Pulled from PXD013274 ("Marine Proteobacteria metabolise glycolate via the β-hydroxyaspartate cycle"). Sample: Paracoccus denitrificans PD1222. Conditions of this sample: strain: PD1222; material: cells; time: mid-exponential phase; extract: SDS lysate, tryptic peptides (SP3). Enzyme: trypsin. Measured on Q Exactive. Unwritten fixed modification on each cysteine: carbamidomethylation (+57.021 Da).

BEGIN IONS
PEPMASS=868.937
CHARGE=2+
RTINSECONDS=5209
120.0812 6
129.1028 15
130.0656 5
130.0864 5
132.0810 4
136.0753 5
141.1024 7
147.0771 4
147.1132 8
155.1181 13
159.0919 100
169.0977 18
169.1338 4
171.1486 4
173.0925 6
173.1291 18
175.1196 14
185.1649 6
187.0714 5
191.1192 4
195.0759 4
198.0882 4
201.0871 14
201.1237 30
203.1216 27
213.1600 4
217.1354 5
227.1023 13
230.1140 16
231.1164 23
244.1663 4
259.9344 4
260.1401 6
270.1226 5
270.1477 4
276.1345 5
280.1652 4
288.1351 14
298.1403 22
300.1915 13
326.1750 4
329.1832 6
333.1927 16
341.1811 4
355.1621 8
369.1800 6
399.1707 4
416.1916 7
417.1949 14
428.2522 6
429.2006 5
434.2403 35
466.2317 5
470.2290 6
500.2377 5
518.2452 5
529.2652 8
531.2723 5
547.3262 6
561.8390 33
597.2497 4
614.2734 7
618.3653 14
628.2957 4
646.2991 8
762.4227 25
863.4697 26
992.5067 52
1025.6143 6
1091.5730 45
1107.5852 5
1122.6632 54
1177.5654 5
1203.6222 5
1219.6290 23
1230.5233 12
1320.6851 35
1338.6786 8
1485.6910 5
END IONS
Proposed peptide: VMWTQVETGSAITWK - firm, 99%
Modifications: none | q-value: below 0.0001 | Protein match: Iron-regulated ABC transporter membrane component SufB (Pden_3964, A1B936) | Protein positions: 327-341 | Stretches of unproven order: V1-M2, G9-S10
Fragment annotation:
y1-H2O: 129.1028
y1-NH3: 130.0864
y1: 147.1132
W immonium: 159.0919
a2: 203.1216
internal TQ: 230.1140
b2: 231.1164
internal WT-CO: 260.1401
internal WT-H2O: 270.1226
internal WT: 288.1351
internal TQV: 329.1832
y2: 333.1927
internal WTQ: 416.1916
b3: 417.1949
y3: 434.2403
b4-H2O: 500.2377
b4: 518.2452
y4: 547.3262
y5: 618.3653
b5-H2O: 628.2957
b5: 646.2991
y7: 762.4227
y8: 863.4697
y9: 992.5067
y10: 1091.5730
y11: 1219.6290
y12: 1320.6851